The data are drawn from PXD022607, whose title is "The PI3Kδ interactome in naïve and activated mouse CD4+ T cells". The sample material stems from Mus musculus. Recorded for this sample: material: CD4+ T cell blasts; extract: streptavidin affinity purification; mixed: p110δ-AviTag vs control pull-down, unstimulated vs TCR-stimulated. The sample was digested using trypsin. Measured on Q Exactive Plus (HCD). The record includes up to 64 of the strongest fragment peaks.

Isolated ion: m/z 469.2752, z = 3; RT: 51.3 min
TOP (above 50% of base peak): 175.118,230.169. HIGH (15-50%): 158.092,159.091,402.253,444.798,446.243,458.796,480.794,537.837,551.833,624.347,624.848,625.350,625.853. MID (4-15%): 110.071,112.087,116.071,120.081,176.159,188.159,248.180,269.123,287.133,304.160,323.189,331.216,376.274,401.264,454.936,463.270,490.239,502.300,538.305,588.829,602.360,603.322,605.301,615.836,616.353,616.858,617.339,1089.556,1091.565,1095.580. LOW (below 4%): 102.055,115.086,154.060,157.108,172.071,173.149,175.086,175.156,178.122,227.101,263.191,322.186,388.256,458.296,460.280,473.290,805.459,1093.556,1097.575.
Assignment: [+229.1629]-TDK[+229.1629]LWER
How sure: 99%
Mods: a TMT 6/10/11-plex tag on the N-terminus and a TMT 6/10/11-plex tag on K3; Calculated monoisotopic mass: 1404.8131 Da; Precursor mass error: -6.6 ppm; Explained intensity: 52%; Backbone bonds with an ion: 6 of 6; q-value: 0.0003; Species: Mus musculus
Explained peaks: 102.055 [immonium E], 112.087 [immonium R-17], 157.108 [y1-18], 158.092 [y1-17], 159.091 [immonium W], 175.118 [y1], 230.169 [whole tag], 287.133 [y2-17], 304.160 [y2], 331.216 [b1], 402.253 [b3^2+], 446.243 [b2], 458.796 [b4^2+], 463.270 [precursor-18^3+], 473.290 [internal DK[+229.1629]], 480.794 [y5^2+], 490.239 [y3], 538.305 [y6^2+], 551.833 [b5^2+], 603.322 [y4], 616.353 [b6^2+], 616.858 [b6^2+ iso1]